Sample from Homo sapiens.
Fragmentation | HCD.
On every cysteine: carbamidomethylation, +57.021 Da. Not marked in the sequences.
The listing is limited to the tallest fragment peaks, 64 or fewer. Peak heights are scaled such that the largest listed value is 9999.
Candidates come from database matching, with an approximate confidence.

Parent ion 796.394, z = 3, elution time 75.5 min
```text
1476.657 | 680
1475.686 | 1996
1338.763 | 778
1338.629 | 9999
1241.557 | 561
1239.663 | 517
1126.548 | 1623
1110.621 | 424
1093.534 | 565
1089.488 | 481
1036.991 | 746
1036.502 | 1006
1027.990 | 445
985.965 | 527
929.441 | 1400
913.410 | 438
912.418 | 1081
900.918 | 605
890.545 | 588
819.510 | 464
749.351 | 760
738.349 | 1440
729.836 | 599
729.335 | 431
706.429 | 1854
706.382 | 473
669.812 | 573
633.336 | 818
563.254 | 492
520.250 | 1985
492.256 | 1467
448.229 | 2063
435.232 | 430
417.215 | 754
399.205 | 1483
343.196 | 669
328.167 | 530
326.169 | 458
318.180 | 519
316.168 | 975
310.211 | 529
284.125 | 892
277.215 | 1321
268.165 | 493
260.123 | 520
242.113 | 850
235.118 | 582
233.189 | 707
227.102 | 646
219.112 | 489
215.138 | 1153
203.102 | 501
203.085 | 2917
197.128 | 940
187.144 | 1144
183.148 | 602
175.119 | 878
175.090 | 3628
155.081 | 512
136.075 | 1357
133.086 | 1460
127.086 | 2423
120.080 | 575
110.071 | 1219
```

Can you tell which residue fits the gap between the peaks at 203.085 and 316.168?
Spacing 113.083 -> leucine or isoleucine (L/I), residue mass 113.084.

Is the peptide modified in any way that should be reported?
No, there is none to report.

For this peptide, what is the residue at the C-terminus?
The residue is arginine (R).

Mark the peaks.
175.119 is y1 +R, 448.229 is y3 +WS, 563.254 is y4 +D, 749.351 is y6 +SV, 912.418 is y7 +Y, 1126.548 is y9 +TI, 1338.629 is y11 +PD, 669.812 is y11^2, 1475.686 is y12 +H, 738.349 is y12^2, 900.918 is y15^2 +PEV, 929.441 is y16^2 +G, 1036.502 is y18^2 +TL, 203.085 is b2 +AM, 316.168 is b3 +L, 417.215 is b4 +T, 729.335 is y12-H2O^2, 729.836 is y12-NH3^2, 1027.990 is y18-NH3^2, 399.205 is b4-H2O, 175.090 is a2, 127.086 is internal GP-CO, 155.081 is internal GP, 187.144 is internal LT-CO, 197.128 is internal LT-H2O, 215.138 is internal LT, 227.102 is internal PE, 235.118 is internal HP, 268.165 is internal LGP, 284.125 is internal GPE, 326.169 is internal PEV, 110.071 is imm. H, 136.075 is imm. Y

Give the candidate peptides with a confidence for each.
AMLTLGPEVHPDTIYSVDWSR
Probability: 0.99

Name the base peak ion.
m/z 1338.629 is due to y11, that is, the last 11 residues (PDTIYSVDWSR), charge 1+.

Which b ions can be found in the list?
b2, b3 and b4.

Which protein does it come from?
Coronin-1A (CORO1A, P31146), residues 166 to 186.